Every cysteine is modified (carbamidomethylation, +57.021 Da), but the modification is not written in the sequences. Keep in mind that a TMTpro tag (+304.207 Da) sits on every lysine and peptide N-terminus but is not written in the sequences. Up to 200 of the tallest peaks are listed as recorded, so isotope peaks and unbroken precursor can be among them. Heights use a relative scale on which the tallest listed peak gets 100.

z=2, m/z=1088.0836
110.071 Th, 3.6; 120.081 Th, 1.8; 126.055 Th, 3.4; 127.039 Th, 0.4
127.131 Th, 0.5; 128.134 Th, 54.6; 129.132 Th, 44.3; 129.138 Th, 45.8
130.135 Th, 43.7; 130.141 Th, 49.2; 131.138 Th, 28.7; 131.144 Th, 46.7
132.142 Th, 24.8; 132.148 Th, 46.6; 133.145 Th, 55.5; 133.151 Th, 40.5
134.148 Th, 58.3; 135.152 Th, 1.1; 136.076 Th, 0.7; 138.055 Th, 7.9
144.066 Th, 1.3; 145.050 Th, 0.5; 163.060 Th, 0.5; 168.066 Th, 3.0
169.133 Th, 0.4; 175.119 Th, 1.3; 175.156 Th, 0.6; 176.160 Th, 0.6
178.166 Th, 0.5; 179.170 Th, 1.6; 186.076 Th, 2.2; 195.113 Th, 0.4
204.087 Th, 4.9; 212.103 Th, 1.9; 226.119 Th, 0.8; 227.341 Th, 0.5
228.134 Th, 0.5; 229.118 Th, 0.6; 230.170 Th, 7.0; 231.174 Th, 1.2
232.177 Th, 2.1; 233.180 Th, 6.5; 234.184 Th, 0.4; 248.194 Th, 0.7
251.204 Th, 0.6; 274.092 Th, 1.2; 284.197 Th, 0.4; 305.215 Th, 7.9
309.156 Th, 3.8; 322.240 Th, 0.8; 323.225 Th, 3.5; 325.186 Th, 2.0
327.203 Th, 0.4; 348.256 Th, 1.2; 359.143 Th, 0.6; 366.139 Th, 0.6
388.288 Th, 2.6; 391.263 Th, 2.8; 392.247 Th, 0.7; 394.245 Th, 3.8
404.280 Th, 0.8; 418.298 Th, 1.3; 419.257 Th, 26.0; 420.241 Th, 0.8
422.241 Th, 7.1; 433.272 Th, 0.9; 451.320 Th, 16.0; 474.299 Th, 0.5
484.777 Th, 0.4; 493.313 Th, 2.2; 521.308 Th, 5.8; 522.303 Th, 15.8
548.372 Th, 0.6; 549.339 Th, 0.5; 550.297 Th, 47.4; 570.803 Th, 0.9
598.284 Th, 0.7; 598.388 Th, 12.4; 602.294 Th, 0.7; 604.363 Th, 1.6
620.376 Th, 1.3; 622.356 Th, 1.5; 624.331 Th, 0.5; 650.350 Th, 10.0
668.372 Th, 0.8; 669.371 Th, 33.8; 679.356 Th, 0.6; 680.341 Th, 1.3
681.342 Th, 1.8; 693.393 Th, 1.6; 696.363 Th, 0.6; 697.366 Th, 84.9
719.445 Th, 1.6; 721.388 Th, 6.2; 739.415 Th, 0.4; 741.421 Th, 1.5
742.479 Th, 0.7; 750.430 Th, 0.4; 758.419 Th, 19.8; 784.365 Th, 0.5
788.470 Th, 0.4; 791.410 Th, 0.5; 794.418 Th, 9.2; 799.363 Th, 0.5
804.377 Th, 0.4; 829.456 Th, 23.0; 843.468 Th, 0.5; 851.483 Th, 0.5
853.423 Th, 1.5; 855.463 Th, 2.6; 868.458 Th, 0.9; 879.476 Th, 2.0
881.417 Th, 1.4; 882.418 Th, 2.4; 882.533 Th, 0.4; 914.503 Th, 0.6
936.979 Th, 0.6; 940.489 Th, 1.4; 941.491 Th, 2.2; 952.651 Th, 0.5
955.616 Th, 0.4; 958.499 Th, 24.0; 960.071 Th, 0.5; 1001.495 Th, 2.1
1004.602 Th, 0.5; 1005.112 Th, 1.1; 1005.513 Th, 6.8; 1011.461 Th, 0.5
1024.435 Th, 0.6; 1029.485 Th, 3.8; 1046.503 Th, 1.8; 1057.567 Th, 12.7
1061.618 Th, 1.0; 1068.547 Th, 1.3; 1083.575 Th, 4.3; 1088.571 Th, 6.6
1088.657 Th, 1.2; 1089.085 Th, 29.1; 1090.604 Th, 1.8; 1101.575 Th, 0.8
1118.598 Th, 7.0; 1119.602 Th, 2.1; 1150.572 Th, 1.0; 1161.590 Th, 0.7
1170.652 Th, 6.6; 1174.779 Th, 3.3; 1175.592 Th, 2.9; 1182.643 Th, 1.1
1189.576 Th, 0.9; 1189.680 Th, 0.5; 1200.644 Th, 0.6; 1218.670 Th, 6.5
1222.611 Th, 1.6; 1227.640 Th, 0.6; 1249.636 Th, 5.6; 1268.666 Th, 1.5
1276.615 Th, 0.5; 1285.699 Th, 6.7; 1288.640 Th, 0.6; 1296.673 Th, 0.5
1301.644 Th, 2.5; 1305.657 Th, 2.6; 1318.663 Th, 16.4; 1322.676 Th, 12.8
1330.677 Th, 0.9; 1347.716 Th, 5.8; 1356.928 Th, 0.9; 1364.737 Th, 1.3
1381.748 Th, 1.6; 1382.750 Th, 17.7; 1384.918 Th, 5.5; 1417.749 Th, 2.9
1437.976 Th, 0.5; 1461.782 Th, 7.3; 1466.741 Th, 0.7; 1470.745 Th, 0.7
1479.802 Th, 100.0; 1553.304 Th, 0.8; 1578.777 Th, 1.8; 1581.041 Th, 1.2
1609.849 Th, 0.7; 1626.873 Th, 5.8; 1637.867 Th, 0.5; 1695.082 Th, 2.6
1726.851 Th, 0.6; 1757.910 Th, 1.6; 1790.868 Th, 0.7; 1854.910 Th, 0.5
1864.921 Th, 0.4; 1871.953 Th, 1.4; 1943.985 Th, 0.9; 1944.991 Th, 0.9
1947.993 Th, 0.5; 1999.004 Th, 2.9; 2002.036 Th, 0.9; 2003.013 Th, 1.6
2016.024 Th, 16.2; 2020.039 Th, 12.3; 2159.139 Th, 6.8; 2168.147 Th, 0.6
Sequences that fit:
  NMFPPNLVEACFK	very high
Theoretical neutral mass: 2174.1513 Da
Explained intensity: 68%
Measured neutral mass: 2174.153 Da
What each peak is:
mz,ion
451.320,y1
598.388,y2
758.419,y3
829.456,y4
958.499,y5
1057.567,y6
1170.652,y7
1381.748,y9
419.257,b1
550.297,b2
697.366,b3
794.418,b4
1005.513,b6
1118.598,b7
1417.749,b10
940.489,y5-H2O
1461.782,y10-NH3
679.356,b3-H2O
680.341,b3-NH3
1101.575,b7-NH3
1200.644,b8-NH3
391.263,a1
522.303,a2
669.371,a3
1090.604,a7
195.113,internal PP
212.103,internal PN
228.134,internal NL
229.118,internal VE
309.156,internal PPN
325.186,internal PNL
327.203,internal NLV
422.241,internal PPNL
521.308,internal PPNLV
624.331,internal PNLVEA
650.350,internal PPNLVE
120.081,imm(F)
305.215,cleaved tag
127.131,reporter
128.134,reporter
129.132,reporter
129.138,reporter
130.135,reporter
130.141,reporter
131.138,reporter
131.144,reporter
132.142,reporter
132.148,reporter
133.145,reporter
133.151,reporter
134.148,reporter
135.152,reporter
1119.602,b7 13C

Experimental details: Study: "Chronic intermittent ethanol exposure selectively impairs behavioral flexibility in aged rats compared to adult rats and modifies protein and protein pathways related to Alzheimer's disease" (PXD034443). Sample organism: Rattus norvegicus. The sample: material: hippocampus; time: aged (70 weeks old at start); tmt mix: ethanol gavage and water gavage rats; fraction: 15. Digested with trypsin. Analysis was carried out on Q Exactive HF.